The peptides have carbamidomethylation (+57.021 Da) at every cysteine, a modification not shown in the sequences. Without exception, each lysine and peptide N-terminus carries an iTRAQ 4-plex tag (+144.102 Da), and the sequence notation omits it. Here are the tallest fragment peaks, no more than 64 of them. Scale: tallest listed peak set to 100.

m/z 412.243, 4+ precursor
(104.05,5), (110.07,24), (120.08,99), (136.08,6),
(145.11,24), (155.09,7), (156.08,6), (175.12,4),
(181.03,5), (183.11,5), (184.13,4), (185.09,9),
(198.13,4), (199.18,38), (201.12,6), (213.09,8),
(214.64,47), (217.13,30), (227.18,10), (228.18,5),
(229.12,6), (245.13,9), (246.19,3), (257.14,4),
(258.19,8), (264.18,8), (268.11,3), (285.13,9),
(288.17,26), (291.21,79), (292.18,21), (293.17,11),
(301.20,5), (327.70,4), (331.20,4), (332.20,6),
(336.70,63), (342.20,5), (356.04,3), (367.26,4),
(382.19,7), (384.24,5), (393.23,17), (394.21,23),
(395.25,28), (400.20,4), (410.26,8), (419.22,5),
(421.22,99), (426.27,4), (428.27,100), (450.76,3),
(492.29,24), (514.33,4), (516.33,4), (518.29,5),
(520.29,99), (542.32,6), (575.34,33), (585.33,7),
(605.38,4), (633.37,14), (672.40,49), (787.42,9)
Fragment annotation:
y2: 428.27
b3: 520.29
immonium F: 120.08
b2: 421.22
y1: 291.21
y4++: 336.70
y4: 672.40
y2++: 214.64
int. IL-CO: 199.18
y3: 575.34
int. PF-CO: 217.13
y3++: 288.17
intact tag: 145.11
immonium H: 110.07
a3: 492.29
y5++: 394.21
b1: 292.18
a2: 393.23
b4: 633.37
int. IL: 227.18
int. FH: 285.13
int. PF: 245.13
int. DP-CO: 185.09
y5: 787.42
y2-H2O: 410.26
a1: 264.18
int. DP: 213.09
int. PFH: 382.19
int. EV-CO: 201.12
int. EV: 229.12
int. EVI: 342.20
int. FH-CO: 257.14
a4: 605.38
y6++: 450.76
Interpretation: FEVILIDPFHK (prob. 99%)
Chemical formula: C75[13C]6H124N16[15N]2O18; Theoretical neutral mass: 1644.9483 Da; Explained intensity: 85%; Backbone bonds with an ion: 10 of 10; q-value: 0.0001; Observed mass: 1644.943 Da

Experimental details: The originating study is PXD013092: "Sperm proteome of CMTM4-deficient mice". The sample derives from Mus musculus. Experimental condition: material: sperm; itraq mix: Cmtm4 knockout and wild type. Protease for the digest: trypsin. Data were collected on Q Exactive.